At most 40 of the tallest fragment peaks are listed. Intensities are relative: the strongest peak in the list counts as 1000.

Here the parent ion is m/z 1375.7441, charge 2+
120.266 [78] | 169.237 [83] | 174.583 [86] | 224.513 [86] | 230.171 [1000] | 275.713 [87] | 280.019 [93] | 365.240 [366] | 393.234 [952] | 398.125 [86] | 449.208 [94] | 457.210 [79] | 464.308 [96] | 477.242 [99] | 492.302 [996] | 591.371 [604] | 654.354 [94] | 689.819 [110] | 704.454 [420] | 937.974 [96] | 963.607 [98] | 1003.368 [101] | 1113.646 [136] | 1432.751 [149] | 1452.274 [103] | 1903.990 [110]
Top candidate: [TMT6plex]-YVVLQTEGSIPTSTVIINEASGSR, probability 0.60; alternatively anything else, probability 0.40
Peak annotations:
230.17: cleaved tag
365.24: a1
393.23: b1
464.31: a2
477.24: y5
492.30: b2
591.37: b3
704.45: b4

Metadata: Taxonomy: Mus musculus. Sample conditions: strain: C57BL/6 background; material: tibialis anterior muscle; health: mixed: healthy and Duchenne muscular dystrophy models; time: 80 weeks of age; multiplexed genotypes: wild type, mdx, mdx52 (3 mice each); fraction: IEF fraction 51. Proteins were proteolysed with trypsin. Precursors were fragmented using HCD; instrument: Q Exactive.